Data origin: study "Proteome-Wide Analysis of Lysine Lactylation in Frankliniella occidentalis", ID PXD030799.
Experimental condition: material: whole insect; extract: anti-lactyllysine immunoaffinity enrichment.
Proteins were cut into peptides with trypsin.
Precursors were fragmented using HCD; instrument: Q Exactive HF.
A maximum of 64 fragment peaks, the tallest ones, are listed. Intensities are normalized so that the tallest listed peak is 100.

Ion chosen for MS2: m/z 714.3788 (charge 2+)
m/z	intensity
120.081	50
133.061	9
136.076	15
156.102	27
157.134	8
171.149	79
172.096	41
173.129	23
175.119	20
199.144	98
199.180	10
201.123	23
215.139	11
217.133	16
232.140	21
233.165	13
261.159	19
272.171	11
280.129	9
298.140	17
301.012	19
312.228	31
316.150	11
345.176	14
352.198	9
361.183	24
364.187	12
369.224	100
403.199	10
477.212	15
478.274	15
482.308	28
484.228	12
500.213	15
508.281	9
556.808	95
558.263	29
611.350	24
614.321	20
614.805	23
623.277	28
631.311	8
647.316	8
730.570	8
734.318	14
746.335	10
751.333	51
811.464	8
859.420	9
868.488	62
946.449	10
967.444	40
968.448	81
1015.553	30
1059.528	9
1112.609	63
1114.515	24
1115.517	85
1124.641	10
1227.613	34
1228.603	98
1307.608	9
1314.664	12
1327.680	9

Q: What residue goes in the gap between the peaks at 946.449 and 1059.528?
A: The gap comes to 113.079. The residue that fits is leucine or isoleucine (L/I), residue mass 113.084.

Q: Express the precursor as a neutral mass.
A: With 1.00728 as the proton mass, (m/z − 1.00728) × 2 = 1426.743 Da.

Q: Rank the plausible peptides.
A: LSDPFGK[Lactyl]ELPPR - good, 90%

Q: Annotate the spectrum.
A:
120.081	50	imm(F)
133.061	9	?
136.076	15	?
156.102	27	?
157.134	8	?
171.149	79	?
172.096	41	?
173.129	23	a2
175.119	20	y1
199.144	98	?
199.180	10	?
201.123	23	b2
215.139	11	?
217.133	16	?
232.140	21	?
233.165	13	?
261.159	19	?
272.171	11	y2
280.129	9	?
298.140	17	b3-H2O
301.012	19	?
312.228	31	?
316.150	11	b3
345.176	14	?
352.198	9	y3-NH3
361.183	24	?
364.187	12	?
369.224	100	y3
403.199	10	?
477.212	15	?
478.274	15	?
482.308	28	y4
484.228	12	?
500.213	15	?
508.281	9	y8^2
556.808	95	y9^2
558.263	29	?
611.350	24	y5
614.321	20	y10^2
614.805	23	?
623.277	28	?
631.311	8	int. PFGK[Lactyl]E
647.316	8	?
730.570	8	?
734.318	14	?
746.335	10	?
751.333	51	?
811.464	8	y6
859.420	9	?
868.488	62	y7
946.449	10	b8
967.444	40	?
968.448	81	?
1015.553	30	y8
1059.528	9	b9
1112.609	63	y9
1114.515	24	?
1115.517	85	?
1124.641	10	?
1227.613	34	?
1228.603	98	?
1307.608	9	?
1314.664	12	y11
1327.680	9	?